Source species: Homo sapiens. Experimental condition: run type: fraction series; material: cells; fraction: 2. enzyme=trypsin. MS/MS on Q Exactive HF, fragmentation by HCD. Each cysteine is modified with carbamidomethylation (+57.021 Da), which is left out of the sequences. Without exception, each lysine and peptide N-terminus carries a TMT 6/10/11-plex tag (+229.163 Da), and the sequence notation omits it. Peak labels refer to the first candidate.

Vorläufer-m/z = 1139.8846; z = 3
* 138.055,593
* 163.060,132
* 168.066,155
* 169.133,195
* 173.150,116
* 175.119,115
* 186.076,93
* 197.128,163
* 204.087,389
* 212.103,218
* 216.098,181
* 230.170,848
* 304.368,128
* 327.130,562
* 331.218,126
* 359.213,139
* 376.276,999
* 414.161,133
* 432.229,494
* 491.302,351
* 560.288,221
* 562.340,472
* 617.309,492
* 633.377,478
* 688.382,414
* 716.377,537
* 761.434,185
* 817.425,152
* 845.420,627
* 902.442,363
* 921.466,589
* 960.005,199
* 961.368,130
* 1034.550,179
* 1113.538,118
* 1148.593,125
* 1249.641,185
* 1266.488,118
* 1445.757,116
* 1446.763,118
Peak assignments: 376.276 = y1, 491.302 = y2, 562.340 = y3, 633.377 = y4, 761.434 = y5, 921.466 = y6, 1034.550 = y7, 1148.593 = y8, 1249.641 = y9, 1445.757 = y11, 432.229 = b2, 560.288 = b3, 617.309 = b4, 716.377 = b5, 845.420 = b6, 902.442 = b7, 1113.538 = b10, 688.382 = a5, 817.425 = a6, 169.133 = int. PV-CO, 197.128 = int. PV, 212.103 = int. PN, 216.098 = int. TN, 327.130 = int. PND, 414.161 = int. SPND, 230.170 = whole tag, 1446.763 = y11 isotope
Possible identities:
1) SDQGVEGPGGTGGSGSSPNDPVTNICQAADK | firm
Theoretical neutral mass: 3416.6156 Da | Error: +4.8 ppm | Intensity explained: 80% | Cleavages seen: 17 of 30 | Protein match: Retinoic acid receptor RXR-beta (RXRB, P28702) | Taxon: Homo sapiens | Stretches of unproven order: S1-D2, P8-G10, T11-D20, P21-V22